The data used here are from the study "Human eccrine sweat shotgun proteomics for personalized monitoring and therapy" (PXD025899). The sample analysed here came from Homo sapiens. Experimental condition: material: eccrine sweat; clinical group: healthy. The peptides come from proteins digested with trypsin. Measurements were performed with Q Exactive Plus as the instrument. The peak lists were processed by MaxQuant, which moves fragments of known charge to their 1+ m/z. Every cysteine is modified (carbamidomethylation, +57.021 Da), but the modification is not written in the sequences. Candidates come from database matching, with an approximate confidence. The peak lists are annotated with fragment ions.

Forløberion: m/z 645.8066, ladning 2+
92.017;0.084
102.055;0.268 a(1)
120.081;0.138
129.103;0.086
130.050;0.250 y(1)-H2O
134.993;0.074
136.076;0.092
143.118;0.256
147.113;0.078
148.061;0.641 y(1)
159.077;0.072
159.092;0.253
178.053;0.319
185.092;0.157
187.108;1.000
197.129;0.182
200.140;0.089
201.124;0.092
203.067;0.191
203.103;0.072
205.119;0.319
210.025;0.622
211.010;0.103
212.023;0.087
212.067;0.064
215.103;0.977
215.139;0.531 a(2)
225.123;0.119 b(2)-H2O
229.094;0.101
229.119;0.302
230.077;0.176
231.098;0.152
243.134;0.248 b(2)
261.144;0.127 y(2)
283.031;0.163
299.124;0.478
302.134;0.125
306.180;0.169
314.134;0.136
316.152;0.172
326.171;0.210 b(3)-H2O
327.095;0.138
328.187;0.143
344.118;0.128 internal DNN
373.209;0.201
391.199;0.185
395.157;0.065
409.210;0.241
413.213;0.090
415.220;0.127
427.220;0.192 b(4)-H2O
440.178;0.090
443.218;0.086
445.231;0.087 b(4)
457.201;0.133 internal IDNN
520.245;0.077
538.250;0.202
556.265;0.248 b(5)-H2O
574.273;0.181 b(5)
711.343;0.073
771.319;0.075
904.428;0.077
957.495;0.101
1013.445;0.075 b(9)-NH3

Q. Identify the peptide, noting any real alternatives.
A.
#1 ELTTEIDNNIE [high]

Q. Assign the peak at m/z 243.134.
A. For m/z 243.134, the assignment is b(2): the first 2 residues (EL), charge 1+.

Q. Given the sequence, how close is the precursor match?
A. Calculated m/z: 645.8066; error: 0.0 ppm.

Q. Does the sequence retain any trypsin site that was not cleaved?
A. The peptide contains none.

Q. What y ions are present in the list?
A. y1 and y2.